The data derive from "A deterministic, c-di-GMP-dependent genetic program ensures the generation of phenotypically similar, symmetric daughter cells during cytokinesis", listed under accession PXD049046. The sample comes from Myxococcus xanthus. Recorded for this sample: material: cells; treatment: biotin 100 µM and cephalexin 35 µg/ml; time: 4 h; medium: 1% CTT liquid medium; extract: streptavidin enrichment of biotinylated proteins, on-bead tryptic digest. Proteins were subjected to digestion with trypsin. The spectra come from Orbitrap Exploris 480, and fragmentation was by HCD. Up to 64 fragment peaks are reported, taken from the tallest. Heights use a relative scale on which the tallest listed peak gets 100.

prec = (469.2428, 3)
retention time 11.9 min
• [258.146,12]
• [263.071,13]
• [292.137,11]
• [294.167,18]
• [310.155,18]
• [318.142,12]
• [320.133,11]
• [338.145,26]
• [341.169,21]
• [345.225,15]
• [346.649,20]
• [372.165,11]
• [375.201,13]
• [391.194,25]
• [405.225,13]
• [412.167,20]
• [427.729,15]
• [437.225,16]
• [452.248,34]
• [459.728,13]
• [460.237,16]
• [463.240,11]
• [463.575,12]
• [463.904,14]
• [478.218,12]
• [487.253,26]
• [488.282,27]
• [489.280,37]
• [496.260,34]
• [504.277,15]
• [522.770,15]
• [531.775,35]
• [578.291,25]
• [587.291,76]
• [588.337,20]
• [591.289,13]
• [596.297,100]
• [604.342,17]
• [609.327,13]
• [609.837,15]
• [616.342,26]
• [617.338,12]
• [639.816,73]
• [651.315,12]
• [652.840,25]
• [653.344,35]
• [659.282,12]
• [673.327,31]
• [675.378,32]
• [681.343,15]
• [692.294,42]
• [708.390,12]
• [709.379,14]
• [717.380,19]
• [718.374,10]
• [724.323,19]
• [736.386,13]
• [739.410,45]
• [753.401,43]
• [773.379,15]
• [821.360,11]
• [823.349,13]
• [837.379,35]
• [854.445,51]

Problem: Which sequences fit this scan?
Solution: TLEAHTHQLEAR
Confidence: 99%

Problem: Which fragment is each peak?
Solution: 375.201 y(3); 488.282 y(4); 616.342 y(5); 753.401 y(6); 854.445 y(7); 427.729 y(7)^2; 496.260 y(8)^2; 531.775 y(9)^2; 596.297 y(10)^2; 652.840 y(11)^2; 459.728 b(8)^2; 487.253 y(8)-H2O^2; 522.770 y(9)-H2O^2; 587.291 y(10)-H2O^2; 463.240 parent-H2O^3; 320.133 internal EAH-H2O; 338.145 internal EAH; 463.575 parent-H2O^3 iso1; 653.344 y(11)^2 iso1
Probably co-isolated: VGEM(+15.99)ISER, charge 2, m/z 468.73; its peaks: 391.194 y(3); 504.277 y(4); 651.315 y(5); 837.379 y(7)